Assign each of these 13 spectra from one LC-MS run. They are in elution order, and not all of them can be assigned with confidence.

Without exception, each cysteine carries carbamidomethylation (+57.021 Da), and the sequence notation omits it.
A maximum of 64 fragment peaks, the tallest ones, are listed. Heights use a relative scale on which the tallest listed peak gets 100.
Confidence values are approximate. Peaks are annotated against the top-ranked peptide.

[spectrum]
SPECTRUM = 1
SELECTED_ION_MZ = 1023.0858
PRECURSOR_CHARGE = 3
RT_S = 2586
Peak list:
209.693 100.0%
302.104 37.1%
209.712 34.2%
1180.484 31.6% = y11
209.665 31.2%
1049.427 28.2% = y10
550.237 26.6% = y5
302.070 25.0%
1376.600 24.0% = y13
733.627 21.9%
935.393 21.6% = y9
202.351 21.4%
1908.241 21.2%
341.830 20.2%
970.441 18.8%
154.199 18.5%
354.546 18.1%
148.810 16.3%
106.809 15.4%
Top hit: QSTVEHASDSDQENCPVMNGNDVACGSR with an M+3 precursor [low, 45%]; or QSTVEHASDSDQEN[Deamidated]CPVMNGNDVACGSR with an M+2 precursor [very low, 10%]

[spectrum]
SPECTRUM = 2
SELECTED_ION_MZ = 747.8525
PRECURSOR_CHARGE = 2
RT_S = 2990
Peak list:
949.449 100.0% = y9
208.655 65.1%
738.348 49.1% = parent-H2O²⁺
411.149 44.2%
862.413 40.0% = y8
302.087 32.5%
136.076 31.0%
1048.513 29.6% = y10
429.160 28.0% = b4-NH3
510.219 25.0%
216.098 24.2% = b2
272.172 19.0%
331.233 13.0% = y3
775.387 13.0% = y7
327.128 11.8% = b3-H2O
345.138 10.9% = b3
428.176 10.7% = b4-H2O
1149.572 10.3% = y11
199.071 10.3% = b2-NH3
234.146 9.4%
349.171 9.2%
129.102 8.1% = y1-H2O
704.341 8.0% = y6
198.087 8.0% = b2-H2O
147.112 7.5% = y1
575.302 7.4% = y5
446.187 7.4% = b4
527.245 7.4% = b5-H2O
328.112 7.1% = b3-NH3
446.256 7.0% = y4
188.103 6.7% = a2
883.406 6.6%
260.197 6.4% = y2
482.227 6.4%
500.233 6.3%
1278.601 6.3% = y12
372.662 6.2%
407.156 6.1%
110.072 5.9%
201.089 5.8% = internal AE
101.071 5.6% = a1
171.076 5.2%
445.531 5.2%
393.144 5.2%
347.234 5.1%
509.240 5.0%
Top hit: QSETVSSAEEDALK with an M+1 precursor [high, 99%]
Theoretical neutral mass: 1492.6893 Da; Bond coverage: 12 of 13

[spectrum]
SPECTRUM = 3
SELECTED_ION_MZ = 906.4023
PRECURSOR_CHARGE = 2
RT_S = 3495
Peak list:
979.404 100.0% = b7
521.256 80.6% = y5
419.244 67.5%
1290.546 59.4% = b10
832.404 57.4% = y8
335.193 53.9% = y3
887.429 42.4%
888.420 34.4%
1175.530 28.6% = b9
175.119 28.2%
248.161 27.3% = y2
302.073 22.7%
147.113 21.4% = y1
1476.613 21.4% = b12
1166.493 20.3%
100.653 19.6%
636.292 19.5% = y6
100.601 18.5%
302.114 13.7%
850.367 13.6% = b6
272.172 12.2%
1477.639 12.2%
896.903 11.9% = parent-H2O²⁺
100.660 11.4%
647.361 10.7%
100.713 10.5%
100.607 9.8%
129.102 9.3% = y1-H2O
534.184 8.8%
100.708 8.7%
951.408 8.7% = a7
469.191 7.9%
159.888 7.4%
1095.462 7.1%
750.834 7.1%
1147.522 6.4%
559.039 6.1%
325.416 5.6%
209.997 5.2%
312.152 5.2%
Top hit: RWCEFAEPVDGESTK with an M+1 precursor [high, 99%]
Theoretical neutral mass: 1809.7992 Da; Bond coverage: 7 of 14

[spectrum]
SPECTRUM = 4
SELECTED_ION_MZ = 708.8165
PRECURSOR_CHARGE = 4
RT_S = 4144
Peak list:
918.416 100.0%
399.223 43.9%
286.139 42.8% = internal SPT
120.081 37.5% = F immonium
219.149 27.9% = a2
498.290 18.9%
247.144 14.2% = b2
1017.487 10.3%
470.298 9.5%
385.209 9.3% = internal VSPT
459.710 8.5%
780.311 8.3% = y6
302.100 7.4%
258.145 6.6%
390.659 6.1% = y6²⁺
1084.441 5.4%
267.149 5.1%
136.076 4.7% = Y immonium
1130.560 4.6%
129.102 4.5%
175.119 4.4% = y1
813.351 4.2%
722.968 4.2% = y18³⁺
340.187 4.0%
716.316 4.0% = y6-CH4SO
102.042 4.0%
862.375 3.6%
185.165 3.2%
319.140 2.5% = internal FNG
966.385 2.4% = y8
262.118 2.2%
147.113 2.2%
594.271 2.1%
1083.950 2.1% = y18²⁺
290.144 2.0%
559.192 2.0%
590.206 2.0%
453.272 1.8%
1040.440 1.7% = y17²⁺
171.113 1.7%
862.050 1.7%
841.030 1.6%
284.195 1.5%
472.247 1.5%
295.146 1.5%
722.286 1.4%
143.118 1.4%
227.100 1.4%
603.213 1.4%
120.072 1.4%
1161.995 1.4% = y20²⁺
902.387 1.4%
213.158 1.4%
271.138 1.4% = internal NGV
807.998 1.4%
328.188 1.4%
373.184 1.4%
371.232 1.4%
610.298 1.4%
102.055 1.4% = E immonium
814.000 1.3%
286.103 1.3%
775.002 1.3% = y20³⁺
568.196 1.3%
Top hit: VFFNGVSPTHYEGKDWGEPM[Oxidation]NSCR with an M+2 precursor [medium, 80%]; or VFFN[Deamidated]GVSPTHYEGKDWGEPM[Oxidation]NSCR with an M+1 precursor [very low, 5%]

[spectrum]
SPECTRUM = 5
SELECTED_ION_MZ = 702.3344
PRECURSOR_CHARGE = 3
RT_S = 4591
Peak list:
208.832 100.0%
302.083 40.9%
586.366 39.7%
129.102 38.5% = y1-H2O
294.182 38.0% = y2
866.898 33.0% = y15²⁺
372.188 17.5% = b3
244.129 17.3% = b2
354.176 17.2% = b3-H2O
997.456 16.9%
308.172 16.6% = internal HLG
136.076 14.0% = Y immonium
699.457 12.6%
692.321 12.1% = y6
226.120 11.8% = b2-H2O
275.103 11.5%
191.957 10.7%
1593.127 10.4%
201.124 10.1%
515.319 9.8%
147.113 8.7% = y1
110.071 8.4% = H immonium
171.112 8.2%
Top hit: DKQPCIADYAHLGPEDFK with an M+1 precursor [fairly high, 90%]
Theoretical neutral mass: 2102.9731 Da; Bond coverage: 5 of 17

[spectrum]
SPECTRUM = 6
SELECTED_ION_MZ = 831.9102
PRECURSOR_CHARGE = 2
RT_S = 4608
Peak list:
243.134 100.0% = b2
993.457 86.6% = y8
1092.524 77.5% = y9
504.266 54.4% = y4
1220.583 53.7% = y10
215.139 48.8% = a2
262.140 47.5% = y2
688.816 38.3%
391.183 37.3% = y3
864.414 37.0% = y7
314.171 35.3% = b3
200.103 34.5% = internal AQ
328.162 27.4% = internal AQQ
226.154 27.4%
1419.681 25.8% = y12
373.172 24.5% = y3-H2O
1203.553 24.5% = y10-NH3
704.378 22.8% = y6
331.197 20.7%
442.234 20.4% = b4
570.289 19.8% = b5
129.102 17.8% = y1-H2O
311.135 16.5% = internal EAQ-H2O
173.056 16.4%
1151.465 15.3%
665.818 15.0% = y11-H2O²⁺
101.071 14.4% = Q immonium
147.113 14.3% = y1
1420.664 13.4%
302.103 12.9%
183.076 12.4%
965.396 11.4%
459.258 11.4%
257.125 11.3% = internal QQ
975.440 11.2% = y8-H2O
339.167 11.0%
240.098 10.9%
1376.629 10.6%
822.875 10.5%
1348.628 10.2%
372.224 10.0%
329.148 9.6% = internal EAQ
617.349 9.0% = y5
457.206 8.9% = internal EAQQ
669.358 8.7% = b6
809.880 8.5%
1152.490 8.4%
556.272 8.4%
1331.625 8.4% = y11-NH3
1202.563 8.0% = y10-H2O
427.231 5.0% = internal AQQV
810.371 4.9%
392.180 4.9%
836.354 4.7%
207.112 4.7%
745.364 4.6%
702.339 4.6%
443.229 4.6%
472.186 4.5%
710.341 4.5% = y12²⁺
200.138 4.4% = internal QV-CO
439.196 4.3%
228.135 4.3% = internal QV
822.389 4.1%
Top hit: LEAQQVECSILEDK with an M+1 precursor [high, 99%]
Theoretical neutral mass: 1660.7978 Da; Bond coverage: 12 of 13

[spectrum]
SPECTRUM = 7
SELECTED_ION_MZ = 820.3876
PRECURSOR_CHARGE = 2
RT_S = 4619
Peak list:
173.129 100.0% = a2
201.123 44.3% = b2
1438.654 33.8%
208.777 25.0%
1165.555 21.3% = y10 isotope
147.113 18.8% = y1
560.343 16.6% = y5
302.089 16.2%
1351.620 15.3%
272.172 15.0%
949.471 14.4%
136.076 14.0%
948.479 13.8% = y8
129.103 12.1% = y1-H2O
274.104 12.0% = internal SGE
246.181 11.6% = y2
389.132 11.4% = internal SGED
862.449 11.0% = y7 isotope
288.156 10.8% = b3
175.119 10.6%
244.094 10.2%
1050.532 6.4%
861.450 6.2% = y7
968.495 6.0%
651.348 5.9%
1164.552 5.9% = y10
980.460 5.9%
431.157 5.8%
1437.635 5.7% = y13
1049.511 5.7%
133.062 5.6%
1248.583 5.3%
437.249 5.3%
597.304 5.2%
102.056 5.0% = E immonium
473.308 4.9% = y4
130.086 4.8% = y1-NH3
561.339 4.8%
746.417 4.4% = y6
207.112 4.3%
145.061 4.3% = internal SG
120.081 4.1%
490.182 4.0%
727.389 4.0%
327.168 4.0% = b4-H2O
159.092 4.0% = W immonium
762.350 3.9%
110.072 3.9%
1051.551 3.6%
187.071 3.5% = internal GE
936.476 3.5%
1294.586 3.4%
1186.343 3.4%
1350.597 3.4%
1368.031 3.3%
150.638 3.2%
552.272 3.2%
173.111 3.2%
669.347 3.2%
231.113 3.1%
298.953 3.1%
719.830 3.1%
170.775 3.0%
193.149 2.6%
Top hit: SISGEDTSDWSNLVK with an M+2 precursor [high, 99%]
Theoretical neutral mass: 1636.7580 Da; Bond coverage: 10 of 14

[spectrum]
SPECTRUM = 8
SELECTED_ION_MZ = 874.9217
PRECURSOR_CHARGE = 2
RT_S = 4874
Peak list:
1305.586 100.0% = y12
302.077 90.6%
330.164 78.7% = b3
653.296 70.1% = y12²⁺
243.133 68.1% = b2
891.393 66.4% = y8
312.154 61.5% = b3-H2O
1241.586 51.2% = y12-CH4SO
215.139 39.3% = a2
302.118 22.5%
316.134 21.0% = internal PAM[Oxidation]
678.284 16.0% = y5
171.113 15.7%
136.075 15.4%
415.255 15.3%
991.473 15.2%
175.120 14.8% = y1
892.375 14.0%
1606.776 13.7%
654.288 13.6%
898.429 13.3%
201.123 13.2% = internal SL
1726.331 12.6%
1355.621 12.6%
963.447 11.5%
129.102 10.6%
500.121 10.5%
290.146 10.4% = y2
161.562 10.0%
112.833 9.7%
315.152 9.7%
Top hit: LESLPAM[Oxidation]VGGVWSDDR with an M+1 precursor [fairly high, 90%]
Theoretical neutral mass: 1746.8247 Da; Bond coverage: 7 of 15

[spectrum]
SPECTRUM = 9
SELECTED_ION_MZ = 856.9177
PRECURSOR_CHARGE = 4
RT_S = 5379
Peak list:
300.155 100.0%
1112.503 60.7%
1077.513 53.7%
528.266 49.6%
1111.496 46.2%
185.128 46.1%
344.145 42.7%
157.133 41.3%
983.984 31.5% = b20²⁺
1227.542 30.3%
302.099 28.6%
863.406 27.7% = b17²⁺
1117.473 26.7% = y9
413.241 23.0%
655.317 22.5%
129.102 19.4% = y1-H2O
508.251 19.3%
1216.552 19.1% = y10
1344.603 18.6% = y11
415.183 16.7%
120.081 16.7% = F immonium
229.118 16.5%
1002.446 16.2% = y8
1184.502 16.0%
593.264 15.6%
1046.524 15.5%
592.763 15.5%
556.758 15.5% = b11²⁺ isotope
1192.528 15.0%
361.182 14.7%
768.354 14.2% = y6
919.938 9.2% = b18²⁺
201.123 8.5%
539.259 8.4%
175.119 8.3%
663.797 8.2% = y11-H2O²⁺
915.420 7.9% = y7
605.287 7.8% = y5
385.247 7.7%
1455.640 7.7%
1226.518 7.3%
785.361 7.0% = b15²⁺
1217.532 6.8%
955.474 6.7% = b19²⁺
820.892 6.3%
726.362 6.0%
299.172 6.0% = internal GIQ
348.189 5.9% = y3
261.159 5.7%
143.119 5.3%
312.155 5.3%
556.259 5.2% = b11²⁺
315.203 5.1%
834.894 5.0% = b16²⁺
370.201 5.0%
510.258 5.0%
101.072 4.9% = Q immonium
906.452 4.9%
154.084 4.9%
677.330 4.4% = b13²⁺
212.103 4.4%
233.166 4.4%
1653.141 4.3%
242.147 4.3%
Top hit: LTKPMSHDGGSIETDVGLAGIQVDSFYQENSK with an M+1 precursor [high, 99%]
Theoretical neutral mass: 3422.6300 Da; Bond coverage: 16 of 31

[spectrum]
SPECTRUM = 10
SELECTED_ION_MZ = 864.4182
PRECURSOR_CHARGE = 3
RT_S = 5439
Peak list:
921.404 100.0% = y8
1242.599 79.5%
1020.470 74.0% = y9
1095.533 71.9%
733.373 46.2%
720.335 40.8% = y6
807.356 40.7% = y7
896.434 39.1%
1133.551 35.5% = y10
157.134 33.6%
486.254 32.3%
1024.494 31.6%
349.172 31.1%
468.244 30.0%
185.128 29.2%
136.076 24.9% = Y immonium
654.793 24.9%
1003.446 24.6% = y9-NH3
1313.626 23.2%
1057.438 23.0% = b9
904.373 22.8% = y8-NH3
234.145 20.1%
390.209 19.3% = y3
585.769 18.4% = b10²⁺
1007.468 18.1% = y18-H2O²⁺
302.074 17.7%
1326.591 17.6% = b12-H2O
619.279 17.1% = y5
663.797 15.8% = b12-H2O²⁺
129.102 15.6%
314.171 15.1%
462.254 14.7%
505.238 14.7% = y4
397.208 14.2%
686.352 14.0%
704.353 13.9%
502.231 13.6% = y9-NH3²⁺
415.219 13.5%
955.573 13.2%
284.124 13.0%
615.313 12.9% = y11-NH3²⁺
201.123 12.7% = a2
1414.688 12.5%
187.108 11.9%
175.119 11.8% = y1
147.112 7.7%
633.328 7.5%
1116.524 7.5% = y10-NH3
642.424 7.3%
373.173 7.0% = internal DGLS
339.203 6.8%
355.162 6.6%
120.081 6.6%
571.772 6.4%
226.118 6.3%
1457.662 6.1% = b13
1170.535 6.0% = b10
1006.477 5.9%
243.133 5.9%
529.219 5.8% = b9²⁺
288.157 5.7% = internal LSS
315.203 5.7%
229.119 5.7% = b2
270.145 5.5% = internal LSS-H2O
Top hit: EVDKSYYDGLSSLLVNSTNDTNR with an M+1 precursor [high, 99%]
Theoretical neutral mass: 2589.2195 Da; Bond coverage: 12 of 22

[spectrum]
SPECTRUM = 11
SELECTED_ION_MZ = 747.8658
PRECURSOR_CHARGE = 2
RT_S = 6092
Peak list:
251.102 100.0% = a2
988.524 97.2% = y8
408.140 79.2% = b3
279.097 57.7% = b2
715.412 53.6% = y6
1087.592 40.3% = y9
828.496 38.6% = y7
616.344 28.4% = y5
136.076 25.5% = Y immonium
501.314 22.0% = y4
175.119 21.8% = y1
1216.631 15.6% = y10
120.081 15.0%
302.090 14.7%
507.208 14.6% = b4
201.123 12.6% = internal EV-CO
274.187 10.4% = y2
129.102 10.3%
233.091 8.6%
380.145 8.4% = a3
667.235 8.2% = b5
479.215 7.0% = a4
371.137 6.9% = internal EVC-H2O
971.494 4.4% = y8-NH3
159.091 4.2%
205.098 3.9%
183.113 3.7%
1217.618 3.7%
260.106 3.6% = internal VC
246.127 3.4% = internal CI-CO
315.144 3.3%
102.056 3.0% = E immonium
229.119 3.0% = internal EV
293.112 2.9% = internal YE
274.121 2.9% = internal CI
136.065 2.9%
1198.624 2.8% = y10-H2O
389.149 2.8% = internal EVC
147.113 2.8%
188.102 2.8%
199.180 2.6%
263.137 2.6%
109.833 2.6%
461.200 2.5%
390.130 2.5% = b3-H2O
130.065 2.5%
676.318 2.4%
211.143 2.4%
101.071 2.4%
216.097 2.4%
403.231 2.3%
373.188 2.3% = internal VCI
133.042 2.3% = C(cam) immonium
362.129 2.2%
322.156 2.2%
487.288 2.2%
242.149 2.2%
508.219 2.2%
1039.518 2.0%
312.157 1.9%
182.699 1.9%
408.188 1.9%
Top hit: N[Deamidated]YEVCIVDNLVR [high, 98%]
Theoretical neutral mass: 1493.7184 Da; Bond coverage: 9 of 11

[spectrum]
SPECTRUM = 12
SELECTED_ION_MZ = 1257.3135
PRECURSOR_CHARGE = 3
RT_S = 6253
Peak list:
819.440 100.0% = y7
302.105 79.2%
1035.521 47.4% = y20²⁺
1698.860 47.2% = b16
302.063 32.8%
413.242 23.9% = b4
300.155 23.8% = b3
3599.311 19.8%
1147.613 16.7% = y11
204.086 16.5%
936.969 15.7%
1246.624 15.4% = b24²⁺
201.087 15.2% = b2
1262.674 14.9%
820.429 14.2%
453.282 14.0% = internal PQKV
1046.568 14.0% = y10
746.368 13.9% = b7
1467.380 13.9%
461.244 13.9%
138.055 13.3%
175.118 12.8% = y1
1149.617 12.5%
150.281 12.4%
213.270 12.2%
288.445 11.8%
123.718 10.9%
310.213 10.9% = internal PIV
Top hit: AEVLFGEVENASPQKVPTPIVNGDETGGLPIEAFSR with an M+2 precursor [fairly high, 85%]; or AEVLFGEVENASPQKVPTPIVN[Deamidated]GDETGGLPIEAFSR with an M+1 precursor [very low, 5%]
Theoretical neutral mass: 3766.9054 Da; Bond coverage: 10 of 35

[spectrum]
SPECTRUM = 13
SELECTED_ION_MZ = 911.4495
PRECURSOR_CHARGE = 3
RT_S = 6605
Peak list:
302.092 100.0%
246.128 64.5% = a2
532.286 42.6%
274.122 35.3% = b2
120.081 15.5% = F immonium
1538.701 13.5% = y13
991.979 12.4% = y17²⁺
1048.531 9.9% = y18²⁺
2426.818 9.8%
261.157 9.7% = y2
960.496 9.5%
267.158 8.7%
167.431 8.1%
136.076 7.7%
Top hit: CIFSQLPFISPLANECELHVDNK with an M+1 precursor [low, 60%]

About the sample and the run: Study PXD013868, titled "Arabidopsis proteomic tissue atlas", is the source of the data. Source species: Arabidopsis thaliana. The sample: strain: Columbia-0; genotype: wild type. The sample was digested using trypsin. Instrument: Q Exactive HF, HCD.